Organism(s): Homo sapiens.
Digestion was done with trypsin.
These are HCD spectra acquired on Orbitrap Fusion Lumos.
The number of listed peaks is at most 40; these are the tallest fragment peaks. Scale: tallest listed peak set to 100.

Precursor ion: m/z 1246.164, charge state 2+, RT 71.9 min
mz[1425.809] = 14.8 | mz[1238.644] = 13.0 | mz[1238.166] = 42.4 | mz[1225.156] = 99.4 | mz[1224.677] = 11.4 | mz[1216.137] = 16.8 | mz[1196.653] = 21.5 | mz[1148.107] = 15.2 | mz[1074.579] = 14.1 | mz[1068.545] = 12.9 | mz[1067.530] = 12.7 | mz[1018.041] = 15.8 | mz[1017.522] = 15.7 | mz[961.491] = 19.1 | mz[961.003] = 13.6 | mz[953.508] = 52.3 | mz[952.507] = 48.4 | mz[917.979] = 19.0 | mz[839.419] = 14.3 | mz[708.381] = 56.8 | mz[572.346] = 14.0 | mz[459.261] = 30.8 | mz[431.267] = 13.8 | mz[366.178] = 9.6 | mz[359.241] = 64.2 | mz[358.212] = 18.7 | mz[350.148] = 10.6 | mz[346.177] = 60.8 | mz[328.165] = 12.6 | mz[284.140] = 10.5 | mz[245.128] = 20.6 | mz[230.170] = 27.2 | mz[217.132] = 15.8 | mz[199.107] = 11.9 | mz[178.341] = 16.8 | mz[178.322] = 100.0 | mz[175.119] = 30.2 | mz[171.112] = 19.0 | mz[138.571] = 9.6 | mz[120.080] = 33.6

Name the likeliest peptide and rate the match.
TPFLLSGTSYK(+229.16)DLMPHDLAR (prob. 0.99)

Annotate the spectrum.
175.119 (y1+), 359.241 (y3+), 708.381 (y6+), 839.419 (y7+), 952.507 (y8+), 199.107 (b2+), 346.177 (b3+), 459.261 (b4+), 572.346 (b5+), 328.165 (b3-H2O+), 171.112 (a2+), 431.267 (a4+), 350.148 (PHD internal), 358.212 (PFL internal), 366.178 (HDL internal), 120.080 (Imm-F), 230.170 (cleaved tag), 953.508 (y8+ isotope)

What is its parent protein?
Trifunctional enzyme subunit beta, mitochondrial (HADHB, P55084), residues 62 to 81.